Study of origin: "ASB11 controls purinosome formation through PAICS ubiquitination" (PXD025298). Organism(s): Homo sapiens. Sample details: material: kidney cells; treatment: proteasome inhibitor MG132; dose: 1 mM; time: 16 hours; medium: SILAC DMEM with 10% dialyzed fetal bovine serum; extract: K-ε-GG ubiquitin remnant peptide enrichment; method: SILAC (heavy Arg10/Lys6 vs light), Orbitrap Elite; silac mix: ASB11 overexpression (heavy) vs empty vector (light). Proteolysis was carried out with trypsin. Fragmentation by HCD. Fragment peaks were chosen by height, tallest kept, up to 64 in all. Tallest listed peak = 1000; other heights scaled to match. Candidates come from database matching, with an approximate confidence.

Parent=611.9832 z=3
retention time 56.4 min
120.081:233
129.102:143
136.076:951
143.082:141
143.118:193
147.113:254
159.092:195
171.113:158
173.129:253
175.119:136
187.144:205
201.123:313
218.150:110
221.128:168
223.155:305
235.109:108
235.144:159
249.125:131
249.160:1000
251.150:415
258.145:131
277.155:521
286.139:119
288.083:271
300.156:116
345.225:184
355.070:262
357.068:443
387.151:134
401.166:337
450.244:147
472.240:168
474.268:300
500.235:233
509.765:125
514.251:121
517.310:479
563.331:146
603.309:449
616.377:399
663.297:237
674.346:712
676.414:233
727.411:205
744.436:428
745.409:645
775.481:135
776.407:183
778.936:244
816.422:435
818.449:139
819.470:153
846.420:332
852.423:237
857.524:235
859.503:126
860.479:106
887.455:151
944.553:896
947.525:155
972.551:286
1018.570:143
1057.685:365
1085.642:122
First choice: FSK(+114.04)VLEEAAAAEEGLR
Reliability: very high, 99%
Next best: none close
Precursor error: +0.5 ppm
Matched intensity: 22%
Backbone bonds with an ion: 9 of 15
Protein match: Death-associated protein kinase 3 (DAPK3, O43293)
Species: Homo sapiens
Observed mass: 1832.928 Da
Labelled peaks: 674.346: y6, 603.309: y5, 816.422: y8, 401.166: internal EEAA, 474.268: y4, 120.081: immonium F, 500.235: y10-NH3++, 345.225: y3, 887.455: y9, 818.449: b6, 175.119: y1, 387.151: internal AEEG, 509.765: b8++, 300.156: internal EGL, 235.109: b2